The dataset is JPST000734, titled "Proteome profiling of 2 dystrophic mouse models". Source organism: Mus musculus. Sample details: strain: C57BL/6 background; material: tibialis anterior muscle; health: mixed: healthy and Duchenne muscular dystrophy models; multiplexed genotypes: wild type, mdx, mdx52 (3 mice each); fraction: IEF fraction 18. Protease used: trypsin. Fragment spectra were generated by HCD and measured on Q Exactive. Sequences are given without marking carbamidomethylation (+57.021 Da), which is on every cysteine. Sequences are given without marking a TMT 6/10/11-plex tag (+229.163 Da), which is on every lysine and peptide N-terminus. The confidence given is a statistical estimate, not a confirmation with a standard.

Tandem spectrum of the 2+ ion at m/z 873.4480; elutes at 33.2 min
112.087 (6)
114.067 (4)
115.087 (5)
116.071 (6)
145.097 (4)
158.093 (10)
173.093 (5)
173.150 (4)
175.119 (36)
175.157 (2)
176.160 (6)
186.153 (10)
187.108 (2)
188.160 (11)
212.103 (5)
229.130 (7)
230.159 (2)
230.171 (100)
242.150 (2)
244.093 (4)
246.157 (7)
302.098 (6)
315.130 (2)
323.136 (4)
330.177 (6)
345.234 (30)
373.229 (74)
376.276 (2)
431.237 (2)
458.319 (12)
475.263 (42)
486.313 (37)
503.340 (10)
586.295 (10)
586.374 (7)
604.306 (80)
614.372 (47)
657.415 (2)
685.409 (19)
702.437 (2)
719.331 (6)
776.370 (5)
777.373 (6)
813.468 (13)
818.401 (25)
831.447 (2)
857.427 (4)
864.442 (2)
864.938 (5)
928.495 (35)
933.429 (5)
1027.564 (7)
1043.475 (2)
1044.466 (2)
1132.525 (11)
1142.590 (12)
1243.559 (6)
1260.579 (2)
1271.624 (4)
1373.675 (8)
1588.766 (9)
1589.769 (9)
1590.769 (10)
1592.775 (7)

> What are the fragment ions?
- imm(R-NH3), 112.087
- AT-CO internal, 145.097
- y1-NH3, 158.093
- AT internal, 173.093
- y1, 175.119
- y2-NH3, 229.130
- cleaved tag, 230.171
- LQ internal, 242.150
- QD internal, 244.093
- y2, 246.157
- DEG internal, 302.098
- AQD internal, 315.130
- y3-NH3, 330.177
- a1, 345.234
- b1, 373.229
- a2, 458.319
- y5, 475.263
- b2, 486.313
- y6-H2O, 586.295
- a3, 586.374
- y6, 604.306
- b3, 614.372
- a4, 657.415
- b4, 685.409
- y7, 719.331
- b5, 813.468
- y8, 818.401
- precursor-H2O²⁺, 864.442
- precursor-NH3²⁺, 864.938
- b6, 928.495
- y9, 933.429
- b7, 1027.564
- y10-H2O, 1043.475
- y10-NH3, 1044.466
- y11, 1132.525
- b8, 1142.590
- y12-NH3, 1243.559
- y12, 1260.579
- b9, 1271.624
- y13, 1373.675

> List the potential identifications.
- E[Methyl]LQAQDVDEGATAR (0.90)

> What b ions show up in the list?
b1, b2, b3, b4, b5, b6, b7, b8 and b9.

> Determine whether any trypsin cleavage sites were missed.
No site was missed.

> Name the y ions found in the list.
y1, y2, y5, y6, y7, y8, y9, y11, y12 and y13.